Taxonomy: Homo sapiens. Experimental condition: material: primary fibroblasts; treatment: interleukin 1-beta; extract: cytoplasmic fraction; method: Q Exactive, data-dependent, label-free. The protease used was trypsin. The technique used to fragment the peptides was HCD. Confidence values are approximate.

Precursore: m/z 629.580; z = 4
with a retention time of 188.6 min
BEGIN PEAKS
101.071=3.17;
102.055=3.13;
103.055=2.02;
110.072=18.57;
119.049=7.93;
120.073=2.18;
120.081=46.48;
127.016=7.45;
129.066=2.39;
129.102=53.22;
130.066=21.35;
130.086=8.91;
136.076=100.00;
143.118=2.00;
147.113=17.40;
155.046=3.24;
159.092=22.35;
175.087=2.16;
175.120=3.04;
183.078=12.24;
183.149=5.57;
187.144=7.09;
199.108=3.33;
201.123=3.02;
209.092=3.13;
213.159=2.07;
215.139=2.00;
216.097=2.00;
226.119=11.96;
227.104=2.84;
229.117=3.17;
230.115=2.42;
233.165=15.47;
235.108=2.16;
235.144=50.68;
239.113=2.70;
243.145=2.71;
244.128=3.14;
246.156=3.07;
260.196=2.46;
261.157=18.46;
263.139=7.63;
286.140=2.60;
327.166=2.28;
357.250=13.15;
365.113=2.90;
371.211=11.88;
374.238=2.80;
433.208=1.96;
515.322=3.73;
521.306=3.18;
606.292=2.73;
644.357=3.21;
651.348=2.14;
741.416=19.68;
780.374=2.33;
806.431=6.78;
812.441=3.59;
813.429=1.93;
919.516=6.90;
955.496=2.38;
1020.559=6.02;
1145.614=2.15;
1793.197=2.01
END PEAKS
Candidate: YVTNKFDTQLFHTIGVEFLNK at M+1 (confidence 0.40); YVTNKFDTQ(deam)LFHTIGVEFLNK (confidence 0.30); YVTN(deam)KFDTQLFHTIGVEFLNK (confidence 0.15)
Protein: Ras-related protein Rab-9A (RAB9A, P51151)
Position in protein: 27-47
Protein's organism: Homo sapiens
Precursor neutral mass: 2514.291 Da (M+1 peak)
Fragment ions for the first candidate:
Imm-Q	101.071
Imm-E	102.055
Imm-H	110.072
Imm-F	120.081
y1-H2O	129.102
y1-NH3	130.086
Imm-Y	136.076
y1	147.113
internal TI-CO	187.144
internal VT	201.123
internal TI	215.139
internal TN	216.097
internal VE	229.117
internal TQ	230.115
a2	235.144
internal HT	239.113
y2-H2O	243.145
y2-NH3	244.128
y2	261.157
b2	263.139
internal GVE	286.140
y3	374.238
internal GVEF	433.208
y4	521.306
y7	806.431
y8	919.516
y9	1020.559